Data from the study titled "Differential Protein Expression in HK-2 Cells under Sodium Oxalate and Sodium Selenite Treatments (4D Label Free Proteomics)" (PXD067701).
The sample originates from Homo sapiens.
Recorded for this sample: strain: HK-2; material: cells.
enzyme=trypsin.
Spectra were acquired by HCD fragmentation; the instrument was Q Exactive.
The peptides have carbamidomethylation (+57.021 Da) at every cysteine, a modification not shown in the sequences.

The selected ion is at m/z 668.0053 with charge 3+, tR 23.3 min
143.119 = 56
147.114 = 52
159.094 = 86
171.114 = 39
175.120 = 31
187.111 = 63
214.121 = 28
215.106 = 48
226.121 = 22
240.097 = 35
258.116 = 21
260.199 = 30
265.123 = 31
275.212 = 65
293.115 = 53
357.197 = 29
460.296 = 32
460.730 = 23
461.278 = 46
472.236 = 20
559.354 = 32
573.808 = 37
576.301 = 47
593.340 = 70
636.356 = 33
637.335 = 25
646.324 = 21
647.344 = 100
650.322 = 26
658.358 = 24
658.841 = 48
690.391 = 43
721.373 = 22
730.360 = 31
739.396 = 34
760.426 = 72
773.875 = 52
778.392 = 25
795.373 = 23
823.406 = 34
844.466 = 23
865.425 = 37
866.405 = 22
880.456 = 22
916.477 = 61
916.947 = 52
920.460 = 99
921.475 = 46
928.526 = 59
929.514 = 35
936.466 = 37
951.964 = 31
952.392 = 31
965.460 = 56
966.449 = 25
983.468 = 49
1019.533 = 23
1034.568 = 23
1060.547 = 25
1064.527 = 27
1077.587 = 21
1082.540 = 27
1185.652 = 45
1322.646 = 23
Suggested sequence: VAWVSHDSTVCLADADKK
Certainty: 99%
PTMs: only the fixed ones
Monoisotopic mass: 2000.9626 Da
Mass error: +15.7 ppm
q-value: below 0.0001
Species: Homo sapiens
Order taken from the database: D7-T9, A15-D16
Matched peaks: 143.119 is a2, 147.114 is y1, 159.094 is immonium W, 171.114 is b2, 187.111 is y3-NH3++, 275.212 is y2, 357.197 is b3, 460.730 is y8++, 461.278 is y4, 576.301 is y5, 647.344 is y6, 730.360 is y13++, 760.426 is y7, 773.875 is y14++, 823.406 is y15++, 920.460 is y8, 951.964 is y17++, 965.460 is b9-H2O, 983.468 is b9, 1019.533 is y9, 1064.527 is b10-H2O, 1082.540 is b10, 1322.646 is y12